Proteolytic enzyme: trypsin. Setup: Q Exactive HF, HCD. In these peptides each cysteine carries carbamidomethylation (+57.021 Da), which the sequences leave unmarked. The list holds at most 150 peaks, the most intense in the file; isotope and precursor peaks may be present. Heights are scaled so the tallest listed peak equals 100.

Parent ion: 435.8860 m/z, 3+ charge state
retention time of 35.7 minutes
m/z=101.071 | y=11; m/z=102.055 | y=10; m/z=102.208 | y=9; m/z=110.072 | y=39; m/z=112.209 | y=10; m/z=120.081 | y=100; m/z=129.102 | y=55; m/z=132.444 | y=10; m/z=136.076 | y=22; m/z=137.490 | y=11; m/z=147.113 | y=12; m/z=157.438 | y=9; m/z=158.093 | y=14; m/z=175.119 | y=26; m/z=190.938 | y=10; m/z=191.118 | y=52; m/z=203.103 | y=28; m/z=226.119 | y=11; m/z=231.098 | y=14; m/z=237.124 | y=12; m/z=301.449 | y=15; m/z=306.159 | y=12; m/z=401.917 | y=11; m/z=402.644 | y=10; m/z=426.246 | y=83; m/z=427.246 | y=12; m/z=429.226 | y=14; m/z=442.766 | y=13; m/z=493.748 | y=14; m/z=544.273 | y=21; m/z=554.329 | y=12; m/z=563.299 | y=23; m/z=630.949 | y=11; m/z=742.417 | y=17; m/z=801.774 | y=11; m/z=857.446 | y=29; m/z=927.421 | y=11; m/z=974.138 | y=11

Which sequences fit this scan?
AFTEDSTKPGPR
Probability: 0.99

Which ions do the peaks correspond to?
175.119: y1, 426.246: y4, 742.417: y7, 857.446: y8, 429.226: y8(2+), 493.748: y9(2+), 544.273: y10(2+), 158.093: y1-NH3, 191.118: a2, 203.103: int TE-CO, 231.098: int TE, 102.055: E immonium, 120.081: F immonium, 427.246: y4 isotope

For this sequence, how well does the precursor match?
Calculated m/z 435.8860 implies an error of +0.1 ppm.